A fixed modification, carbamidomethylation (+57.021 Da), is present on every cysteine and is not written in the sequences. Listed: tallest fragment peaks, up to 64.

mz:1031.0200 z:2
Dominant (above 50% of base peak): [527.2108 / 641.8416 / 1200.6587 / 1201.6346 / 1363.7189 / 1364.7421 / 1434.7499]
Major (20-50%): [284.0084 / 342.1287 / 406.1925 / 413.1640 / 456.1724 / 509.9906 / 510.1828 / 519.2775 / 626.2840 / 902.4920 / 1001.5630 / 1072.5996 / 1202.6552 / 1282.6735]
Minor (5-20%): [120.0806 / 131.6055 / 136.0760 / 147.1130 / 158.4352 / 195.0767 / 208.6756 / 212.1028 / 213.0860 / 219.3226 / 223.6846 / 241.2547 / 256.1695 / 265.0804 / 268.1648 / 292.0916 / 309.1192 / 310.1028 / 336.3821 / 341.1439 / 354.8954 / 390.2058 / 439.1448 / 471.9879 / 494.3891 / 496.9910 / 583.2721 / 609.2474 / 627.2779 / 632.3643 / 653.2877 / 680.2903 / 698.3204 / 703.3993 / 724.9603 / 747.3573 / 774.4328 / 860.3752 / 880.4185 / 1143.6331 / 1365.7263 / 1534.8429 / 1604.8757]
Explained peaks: 147.1130: y1 +K; 406.1925: y4 +SGD; 519.2775: y5 +L; 632.3643: y6 +I; 703.3993: y7 +A; 774.4328: y8 +A; 902.4920: y9 +Q; 1001.5630: y10 +V; 1072.5996: y11 +A; 1143.6331: y12 +A; 1200.6587: y13 +G; 1363.7189: y14 +Y; 1434.7499: y15 +A; 1604.8757: y17 +AV; 212.1028: b2 +NP; 456.1724: b4 +DE; 527.2108: b5 +A; 626.2840: b6 +V; 860.3752: b8 +AY; 195.0767: b2-NH3; 309.1192: b3-H2O; 310.1028: b3-NH3; 439.1448: b4-NH3; 510.1828: b5-NH3; 609.2474: b6-NH3; 680.2903: b7-NH3; 213.0860: int(PD); 342.1287: int(PDE); 413.1640: int(PDEA); 583.2721: int(PDEAVA); 136.0760: imm. Y
Sequences that fit:
#1 NPDEAVAYGAAVQAAILSGDK with an M+1 precursor 90%
Formula: C89H142N24O32; Theoretical neutral mass: 2059.0222 Da

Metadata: Species of origin: Homo sapiens. Dissociation method: HCD.